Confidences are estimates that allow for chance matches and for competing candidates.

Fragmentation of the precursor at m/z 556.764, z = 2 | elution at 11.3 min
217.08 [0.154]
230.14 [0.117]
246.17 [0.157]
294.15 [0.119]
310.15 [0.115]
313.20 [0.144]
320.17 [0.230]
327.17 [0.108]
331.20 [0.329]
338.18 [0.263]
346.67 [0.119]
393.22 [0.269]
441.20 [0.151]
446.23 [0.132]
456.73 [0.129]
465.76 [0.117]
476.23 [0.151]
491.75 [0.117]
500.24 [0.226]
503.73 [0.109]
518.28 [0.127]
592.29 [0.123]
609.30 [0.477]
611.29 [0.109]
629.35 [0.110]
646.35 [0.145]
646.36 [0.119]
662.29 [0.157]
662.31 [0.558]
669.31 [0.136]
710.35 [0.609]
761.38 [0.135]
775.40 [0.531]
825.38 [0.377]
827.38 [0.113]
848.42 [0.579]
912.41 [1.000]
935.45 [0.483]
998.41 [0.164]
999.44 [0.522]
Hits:
1) LSSDTSLM[Oxidation]SR 0.99
Theoretical neutral mass: 1111.5179 Da; Bond coverage: 5 of 9; Source protein: Antigen peptide transporter 2 (Tap2, P36371); Organism: Mus musculus; Measured neutral mass: 1111.513 Da
Explained peaks:
217.08 [0.154] [unknown]
230.14 [0.117] [unknown]
246.17 [0.157] [unknown]
294.15 [0.119] [unknown]
310.15 [0.115] [unknown]
313.20 [0.144] [unknown]
320.17 [0.230] [unknown]
327.17 [0.108] [unknown]
331.20 [0.329] [unknown]
338.18 [0.263] [unknown]
346.67 [0.119] [y6-H2O++]
393.22 [0.269] [unknown]
441.20 [0.151] [unknown]
446.23 [0.132] [unknown]
456.73 [0.129] [unknown]
465.76 [0.117] [unknown]
476.23 [0.151] [unknown]
491.75 [0.117] [unknown]
500.24 [0.226] [unknown]
503.73 [0.109] [unknown]
518.28 [0.127] [unknown]
592.29 [0.123] [unknown]
609.30 [0.477] [y5+]
611.29 [0.109] [unknown]
629.35 [0.110] [unknown]
646.35 [0.145] [y6-CH4SO+]
646.36 [0.119] [unknown]
662.29 [0.157] [unknown]
662.31 [0.558] [unknown]
669.31 [0.136] [unknown]
710.35 [0.609] [y6+]
761.38 [0.135] [y7-CH4SO+]
775.40 [0.531] [unknown]
825.38 [0.377] [y7+]
827.38 [0.113] [unknown]
848.42 [0.579] [unknown]
912.41 [1.000] [y8+]
935.45 [0.483] [unknown]
998.41 [0.164] [unknown]
999.44 [0.522] [y9+]

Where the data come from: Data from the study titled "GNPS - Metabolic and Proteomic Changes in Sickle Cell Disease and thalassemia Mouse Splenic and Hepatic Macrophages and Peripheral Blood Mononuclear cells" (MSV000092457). Taxonomy: Mus musculus. Sample details: material: spleen macrophages; health: beta-thalassemia; genotype: Hbbth3/+ (heterozygous beta1/beta2 globin deletion). Peptides were produced with trypsin as the protease. Acquired on timsTOF Pro 2.